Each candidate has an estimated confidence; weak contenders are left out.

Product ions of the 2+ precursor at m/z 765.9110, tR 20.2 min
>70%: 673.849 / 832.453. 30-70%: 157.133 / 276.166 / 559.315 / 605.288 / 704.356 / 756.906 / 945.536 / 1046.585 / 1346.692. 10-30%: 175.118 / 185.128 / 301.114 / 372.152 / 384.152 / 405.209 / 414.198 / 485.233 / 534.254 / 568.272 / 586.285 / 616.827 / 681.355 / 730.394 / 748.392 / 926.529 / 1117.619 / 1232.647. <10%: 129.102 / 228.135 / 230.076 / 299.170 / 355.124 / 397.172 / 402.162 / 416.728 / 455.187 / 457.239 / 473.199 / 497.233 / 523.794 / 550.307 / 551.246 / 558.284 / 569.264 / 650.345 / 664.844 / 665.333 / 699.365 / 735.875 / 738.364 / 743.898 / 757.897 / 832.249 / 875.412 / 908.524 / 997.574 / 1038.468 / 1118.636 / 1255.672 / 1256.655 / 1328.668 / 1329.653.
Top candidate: AINDATIKVAEETR
Match confidence: high, 99%
Precursor error: +1.6 ppm; Backbone bonds with an ion: 13 of 13; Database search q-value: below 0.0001
Fragment annotation: [(157.133, "a2"), (175.118, "y1"), (185.128, "b2"), (228.135, "int. IN"), (230.076, "int. ND"), (276.166, "y2"), (299.170, "b3"), (301.114, "int. NDA"), (397.172, "b4-17"), (402.162, "int. NDAT"), (405.209, "y3"), (414.198, "b4"), (416.728, "y7^2"), (457.239, "a5"), (485.233, "b5"), (523.794, "y9^2"), (534.254, "y4"), (550.307, "y10-18^2"), (558.284, "a6"), (559.315, "y10^2"), (568.272, "b6-18"), (586.285, "b6"), (605.288, "y5"), (616.827, "y11^2"), (664.844, "y12-18^2"), (665.333, "y12-17^2"), (673.849, "y12^2"), (681.355, "b7-18"), (699.365, "b7"), (704.356, "y6"), (730.394, "y13^2"), (756.906, "precursor-18^2"), (832.453, "y7"), (908.524, "b9-18"), (926.529, "b9"), (945.536, "y8"), (997.574, "b10"), (1046.585, "y9"), (1117.619, "y10"), (1232.647, "y11"), (1328.668, "y12-18"), (1329.653, "y12-17"), (1346.692, "y12")]

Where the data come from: The specimen is from Akkermansia muciniphila ATCC BAA-835. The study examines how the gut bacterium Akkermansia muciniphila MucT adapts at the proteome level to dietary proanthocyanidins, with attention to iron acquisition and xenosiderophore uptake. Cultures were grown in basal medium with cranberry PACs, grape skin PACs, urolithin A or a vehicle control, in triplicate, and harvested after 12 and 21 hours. The proteins were cleaved with trypsin. Spectra were acquired by HCD fragmentation; the instrument was Orbitrap Exploris 480.